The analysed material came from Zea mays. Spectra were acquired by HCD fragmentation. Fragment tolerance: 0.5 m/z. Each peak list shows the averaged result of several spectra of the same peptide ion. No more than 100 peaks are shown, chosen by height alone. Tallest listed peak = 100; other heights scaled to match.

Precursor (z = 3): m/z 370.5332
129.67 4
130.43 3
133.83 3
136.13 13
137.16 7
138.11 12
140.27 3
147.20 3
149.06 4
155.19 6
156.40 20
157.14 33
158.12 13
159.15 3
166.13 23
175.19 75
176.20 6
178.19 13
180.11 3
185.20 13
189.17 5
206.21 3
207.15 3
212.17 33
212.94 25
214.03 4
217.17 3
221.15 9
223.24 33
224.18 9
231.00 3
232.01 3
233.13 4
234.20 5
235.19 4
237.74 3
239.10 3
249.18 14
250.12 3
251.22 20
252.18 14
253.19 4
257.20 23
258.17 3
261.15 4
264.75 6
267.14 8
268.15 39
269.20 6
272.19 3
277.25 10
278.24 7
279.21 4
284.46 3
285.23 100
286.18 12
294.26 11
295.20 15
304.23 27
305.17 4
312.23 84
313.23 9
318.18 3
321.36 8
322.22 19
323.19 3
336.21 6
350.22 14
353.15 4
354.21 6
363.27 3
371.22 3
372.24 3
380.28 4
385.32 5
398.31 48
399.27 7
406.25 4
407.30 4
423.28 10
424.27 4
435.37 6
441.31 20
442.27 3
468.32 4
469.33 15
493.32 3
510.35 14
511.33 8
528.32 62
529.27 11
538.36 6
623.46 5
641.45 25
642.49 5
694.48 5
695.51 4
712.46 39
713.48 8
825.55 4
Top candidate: FHIALSEHR, confident, 99%
Mods: none; Chemical formula: C50H76N16O13; Calculated mass: 1108.5778 Da; Cleavages seen: 7 of 8; Order not fixed by the main ion series: F1-H2
Peak labels:
m/z 175.19: y1 +R
m/z 312.23: y2 +H
m/z 441.31: y3 +E
m/z 221.15: y3^2
m/z 528.32: y4 +S
m/z 264.75: y4^2
m/z 641.45: y5 +L
m/z 712.46: y6 +A
m/z 825.55: y7 +I
m/z 285.23: b2 +FH
m/z 398.31: b3 +I
m/z 469.33: b4 +A
m/z 157.14: y1-18
m/z 294.26: y2-18
m/z 295.20: y2-17
m/z 423.28: y3-18
m/z 510.35: y4-18
m/z 380.28: b3-18
m/z 257.20: a2
m/z 399.27: b3 isotope
m/z 442.27: y3 isotope
m/z 529.27: y4 isotope
m/z 642.49: y5 isotope
m/z 713.48: y6 isotope